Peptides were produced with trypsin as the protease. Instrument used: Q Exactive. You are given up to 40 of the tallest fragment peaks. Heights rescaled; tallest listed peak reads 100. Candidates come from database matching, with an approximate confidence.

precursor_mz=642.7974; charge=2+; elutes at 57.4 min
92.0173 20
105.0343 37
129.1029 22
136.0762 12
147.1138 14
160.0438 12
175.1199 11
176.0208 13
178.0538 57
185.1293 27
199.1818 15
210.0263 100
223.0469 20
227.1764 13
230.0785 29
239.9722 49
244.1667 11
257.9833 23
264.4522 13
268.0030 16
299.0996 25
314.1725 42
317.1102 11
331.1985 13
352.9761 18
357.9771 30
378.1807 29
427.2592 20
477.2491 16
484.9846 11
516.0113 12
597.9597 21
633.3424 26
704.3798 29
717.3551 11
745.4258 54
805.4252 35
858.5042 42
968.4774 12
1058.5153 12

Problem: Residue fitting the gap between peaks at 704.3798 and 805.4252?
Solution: That is a gap of 101.0454, so it matches threonine (T) (residue mass 101.0477).

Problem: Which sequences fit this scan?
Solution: DNSYTAGVVC[Carbamidomethyl]AK (very high)

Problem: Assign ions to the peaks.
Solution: 129.1029 -> y1-H2O, 136.0762 -> Imm-Y, 147.1138 -> y1, 230.0785 -> b2, 299.0996 -> b3-H2O, 317.1102 -> b3, 378.1807 -> y3, 477.2491 -> y4, 633.3424 -> y6, 704.3798 -> y7, 805.4252 -> y8, 968.4774 -> y9
Apparently also in the isolation window: IAEILTGGAKPSK [z=2] - 185.1293 -> b2, 314.1725 -> b3, 331.1985 -> y3, 427.2592 -> b4, 745.4258 -> y8, 858.5042 -> y9